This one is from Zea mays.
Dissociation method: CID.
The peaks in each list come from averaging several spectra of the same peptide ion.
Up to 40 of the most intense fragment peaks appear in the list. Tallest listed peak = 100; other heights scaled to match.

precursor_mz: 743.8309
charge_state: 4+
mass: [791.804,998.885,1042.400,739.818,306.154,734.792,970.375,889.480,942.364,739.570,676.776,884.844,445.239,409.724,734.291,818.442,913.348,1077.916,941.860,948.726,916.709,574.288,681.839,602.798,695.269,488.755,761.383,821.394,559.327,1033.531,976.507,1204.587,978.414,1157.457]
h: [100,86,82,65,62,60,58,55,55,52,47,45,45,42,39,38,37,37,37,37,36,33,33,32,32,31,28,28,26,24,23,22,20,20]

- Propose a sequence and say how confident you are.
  {"KPPVHTSAASGGGGWDDWDDDFRPDMR": 0.99}

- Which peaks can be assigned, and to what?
  306.154 -> y2; 821.394 -> y6; 676.776 -> y10++; 734.291 -> y11++; 791.804 -> y12++; 884.844 -> y13++; 913.348 -> y14++; 941.860 -> y15++; 970.375 -> y16++; 998.885 -> y17++; 1042.400 -> y18++; 695.269 -> y18+++; 1077.916 -> y19++; 948.726 -> y26+++; 559.327 -> b5; 818.442 -> b8; 409.724 -> b8++; 889.480 -> b9; 445.239 -> b9++; 976.507 -> b10; 488.755 -> b10++; 1033.531 -> b11; 574.288 -> b13++; 1204.587 -> b14; 602.798 -> b14++; 739.570 -> p-NH3++++; 734.792 -> y11++ iso1; 739.818 -> p-NH3++++ iso1; 942.364 -> y15++ iso1

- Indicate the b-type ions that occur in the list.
  b5, b8, b9, b10, b11, b13 and b14.

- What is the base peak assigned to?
  The ion y12++ accounts for m/z 791.804: the last 12 residues (DDWDDDFRPDMR), charge 2+.

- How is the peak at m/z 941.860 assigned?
  You are looking at y15++ at m/z 941.860, which corresponds to the last 15 residues (GGWDDWDDDFRPDMR), charge 2+.